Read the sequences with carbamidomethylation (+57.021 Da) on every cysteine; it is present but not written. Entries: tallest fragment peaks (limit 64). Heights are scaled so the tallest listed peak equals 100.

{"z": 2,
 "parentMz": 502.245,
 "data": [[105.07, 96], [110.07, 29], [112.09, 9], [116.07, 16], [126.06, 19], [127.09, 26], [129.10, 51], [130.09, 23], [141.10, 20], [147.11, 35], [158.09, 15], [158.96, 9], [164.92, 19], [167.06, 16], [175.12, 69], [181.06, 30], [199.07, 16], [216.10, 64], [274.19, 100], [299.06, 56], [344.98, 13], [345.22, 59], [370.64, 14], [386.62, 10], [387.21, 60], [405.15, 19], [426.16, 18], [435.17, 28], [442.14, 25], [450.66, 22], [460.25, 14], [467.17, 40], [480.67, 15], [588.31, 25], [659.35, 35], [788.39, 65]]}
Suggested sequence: SQEAQDGLR 99%
Modified residues: none
Molecular formula: C39H66N14O17
Theoretical neutral mass: 1002.4730 Da
Share of listed intensity explained: 31%
Cleavages seen: 6 of 8
Species: Rattus norvegicus
Specificity: one end was not made by the enzyme
Order taken from the database: S1-Q2, G7-L8
Ions assigned: 175.12 = y1, 788.39 = y7, 216.10 = b2, 345.22 = y3, 659.35 = y6, 588.31 = y5, 199.07 = b2-NH3, 158.09 = y1-NH3, 460.25 = y4, 112.09 = immonium R-NH3

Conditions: The sample was obtained from Rattus norvegicus. Sample details: method: nanoLC-MS/MS, data-dependent acquisition, label-free. The proteins had been digested by trypsin.